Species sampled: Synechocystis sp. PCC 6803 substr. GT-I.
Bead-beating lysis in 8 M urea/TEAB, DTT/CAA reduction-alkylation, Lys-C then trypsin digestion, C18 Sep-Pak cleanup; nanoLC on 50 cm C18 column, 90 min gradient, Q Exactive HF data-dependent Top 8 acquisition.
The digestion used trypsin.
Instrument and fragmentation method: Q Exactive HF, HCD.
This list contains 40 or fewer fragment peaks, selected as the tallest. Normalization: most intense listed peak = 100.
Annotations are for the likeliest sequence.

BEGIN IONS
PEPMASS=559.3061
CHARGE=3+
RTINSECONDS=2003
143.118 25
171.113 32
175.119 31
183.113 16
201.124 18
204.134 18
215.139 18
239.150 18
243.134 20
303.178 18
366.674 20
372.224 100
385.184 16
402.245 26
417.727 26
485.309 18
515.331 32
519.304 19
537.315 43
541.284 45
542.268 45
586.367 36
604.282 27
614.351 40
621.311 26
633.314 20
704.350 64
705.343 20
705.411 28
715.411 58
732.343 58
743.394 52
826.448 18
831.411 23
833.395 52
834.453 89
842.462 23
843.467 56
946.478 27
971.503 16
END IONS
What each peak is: y2+ = 204.134, y4+ = 372.224, y5+ = 485.309, y6+ = 614.351, y7+ = 743.394, y8+ = 842.462, y9+ = 971.503, b5+ = 537.315, b7+ = 705.411, b8+ = 834.453, b8++ = 417.727, b2-NH3+ = 239.150, b5-H2O+ = 519.304
Plausible peptides:
#1 VRPPSPAEVEELPAGK, firm
PTMs: none
Elemental formula: C74H122N20O24
Precursor mass error: +1.4 ppm
Explained intensity: 37%
Backbone bonds with an ion: 8 of 15
Protein's organism: Synechocystis sp.
Order not shown by the fragments: V1-S5, P6-A7, P13-A14, G15-K16